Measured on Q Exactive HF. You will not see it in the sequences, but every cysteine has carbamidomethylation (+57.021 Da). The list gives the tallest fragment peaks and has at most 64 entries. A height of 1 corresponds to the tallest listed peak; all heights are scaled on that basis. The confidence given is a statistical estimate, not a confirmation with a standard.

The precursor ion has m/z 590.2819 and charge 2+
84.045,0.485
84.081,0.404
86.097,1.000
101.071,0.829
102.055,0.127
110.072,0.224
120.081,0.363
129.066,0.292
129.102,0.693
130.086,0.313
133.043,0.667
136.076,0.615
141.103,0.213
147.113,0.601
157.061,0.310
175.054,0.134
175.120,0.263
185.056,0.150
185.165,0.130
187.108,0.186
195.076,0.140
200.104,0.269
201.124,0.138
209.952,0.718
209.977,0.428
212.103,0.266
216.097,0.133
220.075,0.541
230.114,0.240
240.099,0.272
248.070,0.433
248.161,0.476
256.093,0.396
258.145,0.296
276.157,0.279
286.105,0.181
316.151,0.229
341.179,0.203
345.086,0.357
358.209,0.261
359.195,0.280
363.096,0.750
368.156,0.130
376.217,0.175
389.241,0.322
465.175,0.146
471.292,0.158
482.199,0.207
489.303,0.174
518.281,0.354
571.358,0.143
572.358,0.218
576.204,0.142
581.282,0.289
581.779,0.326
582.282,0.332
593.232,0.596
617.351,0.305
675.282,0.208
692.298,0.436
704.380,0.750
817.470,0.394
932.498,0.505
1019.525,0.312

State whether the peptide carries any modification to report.
The answer is no.

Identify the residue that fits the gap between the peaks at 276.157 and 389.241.
The observed gap, 113.084, agrees with the residue mass of leucine or isoleucine (L/I), 113.084.

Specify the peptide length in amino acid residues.
Length: 10 residues.

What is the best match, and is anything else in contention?
CSDLSVELEK
Probability: 99%
Other candidates: none close

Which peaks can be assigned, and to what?
84.045 (E-H2O immonium), 84.081 (K-NH3 immonium), 86.097 (L/I immonium), 102.055 (E immonium), 129.102 (y1-H2O), 130.086 (y1-NH3), 133.043 (a1), 147.113 (y1), 187.108 (int. SV), 201.124 (int. LS), 220.075 (a2), 248.070 (b2), 258.145 (y2-H2O), 276.157 (y2), 316.151 (int. SDL), 345.086 (b3-H2O), 363.096 (b3), 389.241 (y3), 518.281 (y4), 581.282 (precursor-H2O(2+)), 581.779 (precursor-H2O(2+) 13C), 582.282 (precursor-H2O(2+) 13C2), 617.351 (y5), 704.380 (y6), 817.470 (y7), 932.498 (y8), 1019.525 (y9)

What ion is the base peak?
The annotation at m/z 86.097 is L/I immonium, which stands for the immonium ion of leucine or isoleucine.

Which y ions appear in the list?
y1, y2, y3, y4, y5, y6, y7, y8 and y9.

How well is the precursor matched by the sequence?
The computed m/z is 590.2817; the error is therefore +0.3 ppm.